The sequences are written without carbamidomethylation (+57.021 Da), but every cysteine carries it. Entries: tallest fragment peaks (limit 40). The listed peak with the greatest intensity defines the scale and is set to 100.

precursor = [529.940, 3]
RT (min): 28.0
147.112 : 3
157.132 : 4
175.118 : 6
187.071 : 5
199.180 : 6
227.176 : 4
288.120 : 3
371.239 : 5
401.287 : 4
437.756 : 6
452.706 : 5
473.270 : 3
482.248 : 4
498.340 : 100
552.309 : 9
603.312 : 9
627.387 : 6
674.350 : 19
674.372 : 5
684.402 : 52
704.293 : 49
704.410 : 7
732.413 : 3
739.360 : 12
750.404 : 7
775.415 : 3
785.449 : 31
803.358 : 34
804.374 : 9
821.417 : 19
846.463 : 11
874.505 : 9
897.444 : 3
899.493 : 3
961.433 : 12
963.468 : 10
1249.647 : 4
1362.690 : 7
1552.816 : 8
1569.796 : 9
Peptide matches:
#1 KPM[Oxidation]TDDVTGEPLIR (prob. 0.99)
Molecular formula: C67H114N18O24S
Calculated monoisotopic mass: 1586.7974 Da
Neutral mass: 1586.798 Da
Residues whose order the peaks leave open: K1-D6
Marked peaks:
147.112 : 3 [unassigned]
157.132 : 4 [unassigned]
175.118 : 6 [y1]
187.071 : 5 [int GE]
199.180 : 6 [int LI-CO]
227.176 : 4 [int LI]
288.120 : 3 [int TGE]
371.239 : 5 [unassigned]
401.287 : 4 [y3]
437.756 : 6 [unassigned]
452.706 : 5 [b8++]
473.270 : 3 [unassigned]
482.248 : 4 [unassigned]
498.340 : 100 [y4]
552.309 : 9 [unassigned]
603.312 : 9 [unassigned]
627.387 : 6 [y5]
674.350 : 19 [unassigned]
674.372 : 5 [unassigned]
684.402 : 52 [y6]
704.293 : 49 [b6]
704.410 : 7 [unassigned]
732.413 : 3 [unassigned]
739.360 : 12 [b7-CH4SO]
750.404 : 7 [unassigned]
775.415 : 3 [unassigned]
785.449 : 31 [y7]
803.358 : 34 [b7]
804.374 : 9 [unassigned]
821.417 : 19 [unassigned]
846.463 : 11 [unassigned]
874.505 : 9 [unassigned]
897.444 : 3 [unassigned]
899.493 : 3 [unassigned]
961.433 : 12 [b9]
963.468 : 10 [unassigned]
1249.647 : 4 [unassigned]
1362.690 : 7 [unassigned]
1552.816 : 8 [unassigned]
1569.796 : 9 [unassigned]

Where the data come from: The sample comes from Drosophila melanogaster. Affinity purification coupled to mass spectrometry was used to identify proteins associated with four Polycomb Response Element DNA-binding factors (Combgap, Psq, Zeste and Adf1) in Drosophila. Nuclear extracts from S2 cells were immunoprecipitated with polyclonal antibodies against each factor or with non-immune rabbit IgG as a control, each in triplicate. Recorded for this sample: strain: S2 cells; material: nuclear extract; extract: immunoprecipitation eluate. Protease used: trypsin. The peptides were measured on Orbitrap Fusion Lumos.